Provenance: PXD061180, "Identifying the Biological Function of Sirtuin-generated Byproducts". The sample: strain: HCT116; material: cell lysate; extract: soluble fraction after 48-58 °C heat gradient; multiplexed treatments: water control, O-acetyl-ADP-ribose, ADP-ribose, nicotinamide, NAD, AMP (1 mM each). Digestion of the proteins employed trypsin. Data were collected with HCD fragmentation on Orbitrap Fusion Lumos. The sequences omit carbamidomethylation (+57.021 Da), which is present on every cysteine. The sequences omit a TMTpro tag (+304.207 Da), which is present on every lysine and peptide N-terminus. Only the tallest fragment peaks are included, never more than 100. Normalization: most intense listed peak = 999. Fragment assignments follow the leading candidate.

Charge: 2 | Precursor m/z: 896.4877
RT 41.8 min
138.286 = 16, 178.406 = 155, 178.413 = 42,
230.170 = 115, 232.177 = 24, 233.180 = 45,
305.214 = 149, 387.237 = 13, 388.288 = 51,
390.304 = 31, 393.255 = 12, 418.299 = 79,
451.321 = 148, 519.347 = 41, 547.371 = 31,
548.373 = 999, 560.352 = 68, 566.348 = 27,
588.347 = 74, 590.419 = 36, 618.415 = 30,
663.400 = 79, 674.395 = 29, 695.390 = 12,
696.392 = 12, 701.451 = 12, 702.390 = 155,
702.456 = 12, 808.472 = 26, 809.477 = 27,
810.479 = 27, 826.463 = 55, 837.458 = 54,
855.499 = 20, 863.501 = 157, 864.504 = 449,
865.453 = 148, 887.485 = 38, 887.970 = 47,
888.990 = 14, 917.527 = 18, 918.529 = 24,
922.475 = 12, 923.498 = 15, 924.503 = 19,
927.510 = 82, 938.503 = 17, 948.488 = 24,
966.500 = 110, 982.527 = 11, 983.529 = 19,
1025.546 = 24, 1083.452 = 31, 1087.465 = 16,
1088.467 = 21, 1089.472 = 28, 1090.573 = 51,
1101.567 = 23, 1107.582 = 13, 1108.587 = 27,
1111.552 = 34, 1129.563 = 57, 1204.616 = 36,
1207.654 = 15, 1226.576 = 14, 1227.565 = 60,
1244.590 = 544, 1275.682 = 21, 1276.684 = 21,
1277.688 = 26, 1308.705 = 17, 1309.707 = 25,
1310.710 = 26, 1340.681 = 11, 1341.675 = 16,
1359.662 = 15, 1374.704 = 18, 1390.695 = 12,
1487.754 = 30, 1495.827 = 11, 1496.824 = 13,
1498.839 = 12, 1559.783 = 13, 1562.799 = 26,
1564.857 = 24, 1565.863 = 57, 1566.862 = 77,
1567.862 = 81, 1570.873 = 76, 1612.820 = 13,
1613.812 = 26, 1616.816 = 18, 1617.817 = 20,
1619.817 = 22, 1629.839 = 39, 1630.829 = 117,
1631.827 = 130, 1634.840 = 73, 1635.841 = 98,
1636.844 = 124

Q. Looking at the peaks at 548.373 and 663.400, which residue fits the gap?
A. Delta = 115.027; match: aspartate (D) (residue mass 115.027).

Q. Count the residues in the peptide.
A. Its length is 9 residues.

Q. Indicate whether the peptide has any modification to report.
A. No, nothing to report.

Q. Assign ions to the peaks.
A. y1 +K (451.32), y2 +P (548.37), y3 +D (663.40), y4 +Y (826.46), y5 +T (927.51), y6 +Y (1090.57), y7 +N (1204.62), y8 +W (1390.70), b2 +PW (588.35), b3 +N (702.39), b4 +Y (865.45), b5 +T (966.50), b6 +Y (1129.56), b7 +D (1244.59), b5-H2O (948.49), b6-H2O (1111.55), b7-H2O (1226.58), b7-NH3 (1227.57), a2 (560.35), a3 (674.40), a4 (837.46), a5 (938.50), a6 (1101.57), parent-H2O++ (887.49), parent-NH3++ (887.97), intact tag (305.21)

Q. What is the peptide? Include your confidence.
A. PWNYTYDPK
Estimated probability: 90%